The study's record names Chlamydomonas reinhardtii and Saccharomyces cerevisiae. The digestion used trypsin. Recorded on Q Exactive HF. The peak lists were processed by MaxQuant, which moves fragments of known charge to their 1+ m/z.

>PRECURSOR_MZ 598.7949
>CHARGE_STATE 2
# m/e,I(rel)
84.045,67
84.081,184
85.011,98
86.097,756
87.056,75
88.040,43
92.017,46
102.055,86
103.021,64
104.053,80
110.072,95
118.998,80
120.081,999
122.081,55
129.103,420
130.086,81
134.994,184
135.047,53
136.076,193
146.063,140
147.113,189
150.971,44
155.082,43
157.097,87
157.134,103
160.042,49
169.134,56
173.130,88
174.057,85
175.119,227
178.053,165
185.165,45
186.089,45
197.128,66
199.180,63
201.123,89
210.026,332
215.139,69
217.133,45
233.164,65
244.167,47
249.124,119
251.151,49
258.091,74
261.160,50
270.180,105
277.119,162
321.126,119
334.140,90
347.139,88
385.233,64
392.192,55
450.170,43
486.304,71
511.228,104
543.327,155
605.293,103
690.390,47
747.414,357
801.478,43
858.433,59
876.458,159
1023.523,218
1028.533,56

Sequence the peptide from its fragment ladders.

The neutral mass is 1195.575 Da for the 2+ precursor at m/z 598.7949.

Beginning at water plus a proton (19.018), read the y ions from the C-terminus:
y1 147.113: +128.095 = K
y 486.304: +339.191 = unidentified residues
y 543.327: +57.023 = G
y 690.390: +147.063 = F
y 747.414: +57.024 = G
y 876.458: +129.044 = E
y 1023.523: +147.065 = F
Whole peptide (MH+) minus the last y ion: 173.06 = M with the terminal +42.01

b ions read from the N-terminal end; the starting point is a proton (1.007):
b1 174.057: +173.050 = M with the terminal +42.01
b2 321.126: +147.069 = F
b3 450.170: +129.044 = E

The steps fix [Acetyl]-MFEGFG(339.191 Da)K, where a mass stands for residues that they leave open.

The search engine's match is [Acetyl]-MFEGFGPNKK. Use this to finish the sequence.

- PNK: calculated 339.191, observed 339.191
Calculated mass 1195.570 Da; observed 1195.575 Da.

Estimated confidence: confident
Ions assigned:
y1 147.113
y4 486.304
y5 543.327
y6 690.390
y7 747.414
y8 876.458
y9 1023.523
b1 174.057
b2 321.126
b3 450.170
y1-H2O 129.103
y1-NH3 130.086
a1 146.063
internal FEG 334.140
imm(E-H2O) 84.045
imm(K-NH3) 84.081
imm(N) 87.056
imm(E) 102.055
imm(M) 104.053
imm(F) 120.081